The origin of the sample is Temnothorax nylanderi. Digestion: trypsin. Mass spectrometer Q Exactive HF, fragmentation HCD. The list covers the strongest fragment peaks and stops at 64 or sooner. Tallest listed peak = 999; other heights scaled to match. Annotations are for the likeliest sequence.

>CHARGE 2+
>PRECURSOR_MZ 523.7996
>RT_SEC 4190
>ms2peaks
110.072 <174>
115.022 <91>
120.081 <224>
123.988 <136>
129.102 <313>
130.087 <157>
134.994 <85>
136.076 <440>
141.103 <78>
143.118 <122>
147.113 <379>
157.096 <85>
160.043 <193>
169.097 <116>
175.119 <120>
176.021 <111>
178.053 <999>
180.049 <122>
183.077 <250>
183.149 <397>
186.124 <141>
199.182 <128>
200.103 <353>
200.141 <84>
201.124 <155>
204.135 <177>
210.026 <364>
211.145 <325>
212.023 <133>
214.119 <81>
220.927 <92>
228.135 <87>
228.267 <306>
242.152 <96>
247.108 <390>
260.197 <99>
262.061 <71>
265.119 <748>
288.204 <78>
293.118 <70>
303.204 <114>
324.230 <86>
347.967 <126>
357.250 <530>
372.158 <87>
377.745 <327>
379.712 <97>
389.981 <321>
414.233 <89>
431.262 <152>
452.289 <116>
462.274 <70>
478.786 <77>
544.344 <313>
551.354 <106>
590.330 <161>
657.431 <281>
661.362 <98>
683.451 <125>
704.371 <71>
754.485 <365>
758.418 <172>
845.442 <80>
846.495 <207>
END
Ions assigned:
129.10: y1-H2O
130.09: y1-NH3
136.08: Imm-Y
147.11: y1
186.12: y2-H2O
204.14: y2
265.12: a2
303.20: y3
324.23: internal PLI
372.16: b3-H2O
377.75: y7 2+
414.23: y4-NH3
431.26: y4
452.29: internal PLIQ
544.34: y5
551.35: internal PLIQV
657.43: y6
754.49: y7
Suggested sequence: EYPLIQVGK
Assignment confidence: confident, 99%
Mods: none; Chemical formula: C49H79N11O14; Bonds covered: 7 of 8; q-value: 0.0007; Neutral mass: 1045.585 Da